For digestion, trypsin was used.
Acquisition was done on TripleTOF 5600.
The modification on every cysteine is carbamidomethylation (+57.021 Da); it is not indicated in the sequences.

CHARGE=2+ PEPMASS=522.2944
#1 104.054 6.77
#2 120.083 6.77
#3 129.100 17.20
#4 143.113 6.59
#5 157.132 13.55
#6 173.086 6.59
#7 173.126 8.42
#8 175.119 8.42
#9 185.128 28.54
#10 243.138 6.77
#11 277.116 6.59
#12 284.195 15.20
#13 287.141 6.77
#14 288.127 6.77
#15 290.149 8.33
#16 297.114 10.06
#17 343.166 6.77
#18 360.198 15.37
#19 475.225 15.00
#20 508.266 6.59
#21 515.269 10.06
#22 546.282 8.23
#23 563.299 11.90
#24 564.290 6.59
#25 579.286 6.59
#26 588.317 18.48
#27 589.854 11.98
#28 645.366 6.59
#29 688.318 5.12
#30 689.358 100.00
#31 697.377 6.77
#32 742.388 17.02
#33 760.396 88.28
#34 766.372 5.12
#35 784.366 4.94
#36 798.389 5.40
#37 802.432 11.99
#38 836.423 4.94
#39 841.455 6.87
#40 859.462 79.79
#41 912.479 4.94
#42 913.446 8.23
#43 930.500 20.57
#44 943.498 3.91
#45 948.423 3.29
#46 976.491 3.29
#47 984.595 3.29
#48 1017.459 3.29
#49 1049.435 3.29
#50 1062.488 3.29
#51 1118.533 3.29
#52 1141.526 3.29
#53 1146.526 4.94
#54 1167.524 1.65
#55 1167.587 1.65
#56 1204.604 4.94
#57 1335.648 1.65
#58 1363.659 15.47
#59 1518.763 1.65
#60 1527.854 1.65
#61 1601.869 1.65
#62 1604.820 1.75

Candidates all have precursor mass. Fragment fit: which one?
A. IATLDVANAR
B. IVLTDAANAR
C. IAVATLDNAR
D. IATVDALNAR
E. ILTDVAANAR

Selected: C, IAVATLDNAR. Matching b and y ions: 5 for A, 3 for B, 10 for C, 5 for D and 3 for E.

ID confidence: 0.99
Fragment matches:
157.132	a_2
175.119	y_1
185.128	b_2
284.195	b_3
343.166	y_3-NH3
360.198	y_3
475.225	y_4
588.317	y_5
689.358	y_6
742.388	y_7-H2O
760.396	y_7
841.455	y_8-H2O
859.462	y_8
912.479	y_9-H2O
930.500	y_9